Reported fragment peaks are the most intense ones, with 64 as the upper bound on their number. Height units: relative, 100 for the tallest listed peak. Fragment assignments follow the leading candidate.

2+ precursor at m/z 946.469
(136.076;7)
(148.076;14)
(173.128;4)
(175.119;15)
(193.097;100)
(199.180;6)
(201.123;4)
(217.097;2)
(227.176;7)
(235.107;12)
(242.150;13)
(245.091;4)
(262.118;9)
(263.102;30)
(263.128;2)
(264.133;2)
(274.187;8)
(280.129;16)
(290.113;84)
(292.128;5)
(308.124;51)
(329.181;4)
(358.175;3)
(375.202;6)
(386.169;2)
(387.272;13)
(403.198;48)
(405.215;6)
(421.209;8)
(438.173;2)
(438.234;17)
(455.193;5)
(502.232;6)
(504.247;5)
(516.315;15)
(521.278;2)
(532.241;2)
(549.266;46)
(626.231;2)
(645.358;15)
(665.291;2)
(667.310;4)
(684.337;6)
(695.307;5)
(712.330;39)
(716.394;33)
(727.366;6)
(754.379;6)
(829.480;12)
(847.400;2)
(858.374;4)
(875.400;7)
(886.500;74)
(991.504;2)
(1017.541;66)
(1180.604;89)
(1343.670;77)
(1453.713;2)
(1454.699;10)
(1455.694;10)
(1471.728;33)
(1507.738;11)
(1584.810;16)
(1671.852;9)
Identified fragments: 175.119 y1 | 274.187 y2 | 387.272 y3 | 516.315 y4 | 645.358 y5 | 716.394 y6 | 829.480 y7 | 886.500 y8 | 1017.541 y9 | 1180.604 y10 | 1343.670 y11 | 1471.728 y12 | 1584.810 y13 | 1671.852 y14 | 308.124 b2 | 421.209 b3 | 549.266 b4 | 712.330 b5 | 875.400 b6 | 1453.713 y12-H2O | 1454.699 y12-NH3 | 727.366 y12-H2O^2+ | 290.113 b2-H2O | 403.198 b3-H2O | 532.241 b4-NH3 | 695.307 b5-NH3 | 858.374 b6-NH3 | 193.097 a1 | 280.129 a2 | 684.337 a5 | 847.400 a6 | 173.128 internal-SL-CO | 201.123 internal-SL | 242.150 internal-LQ | 264.133 internal-QY-CO | 292.128 internal-QY | 329.181 internal-SLQ | 405.215 internal-LQY | 455.193 internal-QYY | 136.076 Y immonium | 1455.694 y12-NH3 isotope
Possible sequences:
1. [Carbamidomethyl]-YSLQYYMGLAEELVR - probable
Modified residues: carbamidomethylation on the N-terminus | Formula: C86H130N20O26S | Matched intensity: 86% | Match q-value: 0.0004 | Source protein: Pyruvate carboxylase, mitochondrial (PC, P11498) | Taxon: Homo sapiens | Observed mass: 1890.923 Da

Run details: Species: Homo sapiens. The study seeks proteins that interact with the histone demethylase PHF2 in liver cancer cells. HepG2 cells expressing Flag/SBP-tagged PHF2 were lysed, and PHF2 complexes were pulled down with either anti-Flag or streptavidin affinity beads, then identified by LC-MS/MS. Experimental condition: strain: HepG2; material: cells; genotype: overexpression of Flag/SBP-tagged PHF2; extract: streptavidin affinity pull-down; treatment: bait: Flag/SBP-PHF2. The peptides result from digestion with trypsin. Note that the data were acquired on Q Exactive with HCD fragmentation.